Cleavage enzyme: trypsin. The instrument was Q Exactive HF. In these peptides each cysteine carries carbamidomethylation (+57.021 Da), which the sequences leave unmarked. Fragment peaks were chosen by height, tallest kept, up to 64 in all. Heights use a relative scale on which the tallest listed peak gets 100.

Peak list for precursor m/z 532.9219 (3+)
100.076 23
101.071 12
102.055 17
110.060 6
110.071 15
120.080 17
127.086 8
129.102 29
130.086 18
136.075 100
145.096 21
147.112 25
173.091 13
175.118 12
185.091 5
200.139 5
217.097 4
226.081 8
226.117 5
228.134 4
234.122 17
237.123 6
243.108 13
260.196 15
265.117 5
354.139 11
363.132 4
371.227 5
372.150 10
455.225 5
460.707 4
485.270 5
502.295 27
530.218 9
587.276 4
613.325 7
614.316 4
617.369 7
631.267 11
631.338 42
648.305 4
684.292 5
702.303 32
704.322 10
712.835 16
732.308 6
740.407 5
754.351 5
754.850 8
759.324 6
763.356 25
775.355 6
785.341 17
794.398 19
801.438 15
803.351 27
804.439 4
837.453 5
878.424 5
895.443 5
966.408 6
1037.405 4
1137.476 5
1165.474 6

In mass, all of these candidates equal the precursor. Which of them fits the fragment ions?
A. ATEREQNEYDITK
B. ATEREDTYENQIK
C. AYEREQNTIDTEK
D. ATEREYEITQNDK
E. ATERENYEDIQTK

Best fit: B
Number of matched b and y ions: 6 for A, 14 for B, 2 for C, 6 for D and 6 for E.

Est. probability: 99%
Assigned peaks:
101.071	immonium Q
102.055	immonium E
129.102	y_1-H2O+
130.086	y_1-NH3+
136.075	immonium Y
145.096	a_2+
147.112	y_1+
173.091	b_2+
237.123	int(TY-CO)
243.108	int(NQ)
260.196	y_2+
265.117	int(TY)
354.139	int(ENQ-H2O)
371.227	y_3-NH3+
372.150	int(ENQ)
485.270	y_4-NH3+
502.295	y_4+
530.218	int(ERED)
587.276	b_5+
613.325	y_5-H2O+
614.316	y_5-NH3+
631.338	y_5+
648.305	y_10++
684.292	b_6-H2O+
702.303	b_6+
704.322	y_11-NH3++
712.835	y_11++
754.351	y_12-H2O++
754.850	y_12-NH3++
763.356	y_12++
775.355	a_7+
785.341	b_7-H2O+
794.398	y_6+
803.351	b_7+
878.424	y_7-NH3+
895.443	y_7+
966.408	b_8+